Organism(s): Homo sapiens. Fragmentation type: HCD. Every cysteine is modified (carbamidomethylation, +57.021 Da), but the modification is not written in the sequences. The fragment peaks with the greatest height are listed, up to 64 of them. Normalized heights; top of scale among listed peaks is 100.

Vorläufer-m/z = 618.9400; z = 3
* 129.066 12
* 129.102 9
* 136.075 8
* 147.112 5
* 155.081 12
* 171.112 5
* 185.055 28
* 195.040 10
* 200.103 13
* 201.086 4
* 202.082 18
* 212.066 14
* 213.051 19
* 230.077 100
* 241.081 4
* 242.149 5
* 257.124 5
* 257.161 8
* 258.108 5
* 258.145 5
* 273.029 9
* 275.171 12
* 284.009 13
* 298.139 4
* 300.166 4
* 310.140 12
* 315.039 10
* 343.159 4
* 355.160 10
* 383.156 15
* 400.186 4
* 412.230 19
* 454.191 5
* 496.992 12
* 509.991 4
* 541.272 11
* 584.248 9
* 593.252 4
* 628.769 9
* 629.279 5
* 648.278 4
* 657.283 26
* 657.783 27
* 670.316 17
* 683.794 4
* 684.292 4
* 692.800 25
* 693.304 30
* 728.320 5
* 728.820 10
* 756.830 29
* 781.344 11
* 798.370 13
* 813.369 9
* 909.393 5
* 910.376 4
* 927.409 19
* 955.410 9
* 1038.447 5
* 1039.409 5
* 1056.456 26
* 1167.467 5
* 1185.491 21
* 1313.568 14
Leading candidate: DNLGAAGAEEEQEEHQK (prob. 99%)
Modified residues: none; Formula: C74H115N23O33; Share of listed intensity explained: 77%; Protein's organism: Homo sapiens
Marked peaks:
147.112,y1
275.171,y2
412.230,y3
541.272,y4
798.370,y6
927.409,y7
1056.456,y8
593.252,y9++
628.769,y10++
1313.568,y11
657.283,y11++
692.800,y12++
728.320,y13++
756.830,y14++
813.369,y15++
230.077,b2
343.159,b3
400.186,b4
670.316,b8
1185.491,b12
129.102,y1-H2O
257.161,y2-H2O
258.145,y2-NH3
909.393,y7-H2O
1038.447,y8-H2O
584.248,y9-H2O++
648.278,y11-H2O++
683.794,y12-H2O++
684.292,y12-NH3++
212.066,b2-H2O
213.051,b2-NH3
383.156,b4-NH3
454.191,b5-NH3
781.344,b9-H2O
202.082,a2
129.066,internal-GA
171.112,internal-LG
200.103,internal-GAA
201.086,internal-AE
242.149,internal-LGA
257.124,internal-GAAG
258.108,internal-EQ
657.783,y11++ 13C
693.304,y12++ 13C